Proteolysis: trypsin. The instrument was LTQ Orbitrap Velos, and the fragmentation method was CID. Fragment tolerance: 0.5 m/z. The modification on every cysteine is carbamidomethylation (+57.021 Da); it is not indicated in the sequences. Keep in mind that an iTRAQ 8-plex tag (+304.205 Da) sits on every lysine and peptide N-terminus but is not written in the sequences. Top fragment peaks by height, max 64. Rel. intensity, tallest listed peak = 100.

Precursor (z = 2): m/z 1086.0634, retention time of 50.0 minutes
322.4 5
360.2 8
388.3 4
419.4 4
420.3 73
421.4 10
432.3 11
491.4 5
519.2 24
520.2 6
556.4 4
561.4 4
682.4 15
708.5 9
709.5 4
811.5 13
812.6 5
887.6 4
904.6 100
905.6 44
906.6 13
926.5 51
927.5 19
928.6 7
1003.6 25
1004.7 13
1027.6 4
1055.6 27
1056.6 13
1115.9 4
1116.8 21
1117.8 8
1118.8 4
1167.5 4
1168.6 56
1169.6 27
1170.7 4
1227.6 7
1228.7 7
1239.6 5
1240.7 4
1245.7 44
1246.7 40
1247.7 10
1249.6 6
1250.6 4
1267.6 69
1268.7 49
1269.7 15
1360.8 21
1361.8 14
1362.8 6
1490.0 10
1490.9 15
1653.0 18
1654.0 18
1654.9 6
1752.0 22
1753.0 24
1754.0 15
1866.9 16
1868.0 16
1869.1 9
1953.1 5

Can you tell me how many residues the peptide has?
Number of residues: 16.

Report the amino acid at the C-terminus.
Arginine (R)

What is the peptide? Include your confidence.
DVYEDELVPVFETVGR (0.99)

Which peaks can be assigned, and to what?
y4: 432.3
y5: 561.4
y6: 708.5
y8: 904.6
y9: 1003.6
y10: 1116.8
y11: 1245.7
y12: 1360.8
y13: 1490.0
y14: 1653.0
y15: 1752.0
b1: 420.3
b3: 682.4
b4: 811.5
b5: 926.5
b6: 1055.6
b7: 1168.6
b8: 1267.6
y8-NH3: 887.6
y11-H2O: 1227.6
y11-NH3: 1228.7
b8-H2O: 1249.6
a2: 491.4
a6: 1027.6
a8: 1239.6
b1 isotope: 421.4
y6 isotope: 709.5
b4 isotope: 812.6
y8 isotope: 905.6
b5 isotope: 927.5
y9 isotope: 1004.7
b6 isotope: 1056.6
y10 isotope: 1117.8
b7 isotope: 1169.6
y11 isotope: 1246.7
b8-H2O isotope: 1250.6
b8 isotope: 1268.7
y12 isotope: 1361.8
y14 isotope: 1654.0
y15 isotope: 1753.0

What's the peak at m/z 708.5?
Peak m/z 708.5 -> y6: the last 6 residues (FETVGR), charge 1+.

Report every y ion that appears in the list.
y4, y5, y6, y8, y9, y10, y11, y12, y13, y14 and y15.

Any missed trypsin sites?
No.

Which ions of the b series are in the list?
b1, b3, b4, b5, b6, b7 and b8.